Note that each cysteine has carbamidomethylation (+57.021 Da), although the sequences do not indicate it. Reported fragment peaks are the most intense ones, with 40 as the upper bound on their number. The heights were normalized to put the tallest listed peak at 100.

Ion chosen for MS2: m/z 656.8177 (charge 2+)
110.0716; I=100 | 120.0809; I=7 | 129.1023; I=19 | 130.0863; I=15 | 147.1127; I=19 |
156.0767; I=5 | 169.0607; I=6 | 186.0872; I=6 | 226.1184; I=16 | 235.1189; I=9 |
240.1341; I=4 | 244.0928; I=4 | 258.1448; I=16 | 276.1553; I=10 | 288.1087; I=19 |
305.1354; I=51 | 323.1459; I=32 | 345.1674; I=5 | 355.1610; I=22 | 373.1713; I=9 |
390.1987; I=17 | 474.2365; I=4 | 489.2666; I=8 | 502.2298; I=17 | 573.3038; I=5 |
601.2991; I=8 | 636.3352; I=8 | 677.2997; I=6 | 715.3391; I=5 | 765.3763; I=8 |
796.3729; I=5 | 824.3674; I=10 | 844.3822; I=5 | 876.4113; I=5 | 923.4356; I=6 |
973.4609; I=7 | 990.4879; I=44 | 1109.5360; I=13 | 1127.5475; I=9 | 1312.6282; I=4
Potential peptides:
1) GQHPQEFVNEK, 99%
Formula: C57H85N17O19
Monoisotopic mass: 1311.6208 Da
Precursor error: +0.1 ppm
Backbone bonds with an ion: 8 of 10
Protein's organism: Spodoptera frugiperda
Precursor neutral mass: 1311.621 Da
Order not fixed by the main ion series: G1-Q2, P4-Q5
Peak assignments:
110.0716; I=100 (imm(H)) | 120.0809; I=7 (imm(F)) | 129.1023; I=19 (y1-H2O) | 130.0863; I=15 (y1-NH3) | 147.1127; I=19 (y1) |
156.0767; I=5 (?) | 169.0607; I=6 (b2-NH3) | 186.0872; I=6 (b2) | 226.1184; I=16 (int. PQ) | 235.1189; I=9 (int. HP) |
240.1341; I=4 (?) | 244.0928; I=4 (int. NE) | 258.1448; I=16 (y2-H2O) | 276.1553; I=10 (y2) | 288.1087; I=19 (?) |
305.1354; I=51 (b3-H2O) | 323.1459; I=32 (b3) | 345.1674; I=5 (?) | 355.1610; I=22 (int. PQE) | 373.1713; I=9 (y3-NH3) |
390.1987; I=17 (y3) | 474.2365; I=4 (?) | 489.2666; I=8 (y4) | 502.2298; I=17 (int. PQEF) | 573.3038; I=5 (?) |
601.2991; I=8 (int. PQEFV) | 636.3352; I=8 (y5) | 677.2997; I=6 (b6) | 715.3391; I=5 (int. PQEFVN) | 765.3763; I=8 (y6) |
796.3729; I=5 (a7) | 824.3674; I=10 (b7) | 844.3822; I=5 (?) | 876.4113; I=5 (y7-NH3) | 923.4356; I=6 (b8) |
973.4609; I=7 (y8-NH3) | 990.4879; I=44 (y8) | 1109.5360; I=13 (y9-H2O) | 1127.5475; I=9 (y9) | 1312.6282; I=4 (p)

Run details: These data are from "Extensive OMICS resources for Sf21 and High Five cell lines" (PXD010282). Species listed for the study: Spodoptera frugiperda and Trichoplusia ni. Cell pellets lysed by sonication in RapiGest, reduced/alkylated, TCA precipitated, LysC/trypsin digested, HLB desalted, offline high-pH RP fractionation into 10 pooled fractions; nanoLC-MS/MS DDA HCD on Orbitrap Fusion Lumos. Sample conditions: strain: Sf21; material: cells; extract: tryptic peptides, high pH reversed-phase prefractionated; method: MaxQuant Andromeda peak list, HCD FTMS. The digesting enzyme was trypsin. The peak lists were processed by MaxQuant, which moves fragments of known charge to their 1+ m/z.